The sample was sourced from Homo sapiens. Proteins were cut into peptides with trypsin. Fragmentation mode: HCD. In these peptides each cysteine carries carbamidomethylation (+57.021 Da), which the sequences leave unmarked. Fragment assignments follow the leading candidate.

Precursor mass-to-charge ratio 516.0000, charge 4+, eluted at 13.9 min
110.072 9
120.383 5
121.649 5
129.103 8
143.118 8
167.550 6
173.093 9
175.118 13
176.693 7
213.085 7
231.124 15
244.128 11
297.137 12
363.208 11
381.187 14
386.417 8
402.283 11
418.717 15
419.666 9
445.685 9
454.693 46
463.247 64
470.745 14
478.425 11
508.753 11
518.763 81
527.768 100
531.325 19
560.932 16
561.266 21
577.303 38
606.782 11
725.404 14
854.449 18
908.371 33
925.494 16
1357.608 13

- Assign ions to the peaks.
    527.768 y9^2+
  518.763 y9-H2O^2+
  463.247 y8^2+
  454.693 b8^2+
  577.303 y10^2+
  908.371 b8
  561.266 y15^3+ isotope
  531.325 y4
  854.449 y7
  560.932 y15^3+
  925.494 y8
  418.717 y7-H2O^2+
  381.187 b3
  725.404 y6
  175.118 y1
  297.137 b5^2+
  402.283 y3
  363.208 y6^2+
  244.128 b2
  445.685 b8-H2O^2+
  110.072 imm. H
  213.085 PD internal

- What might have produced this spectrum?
  N[+0.9840]KHPDEDAVEAEGHEVKR, strong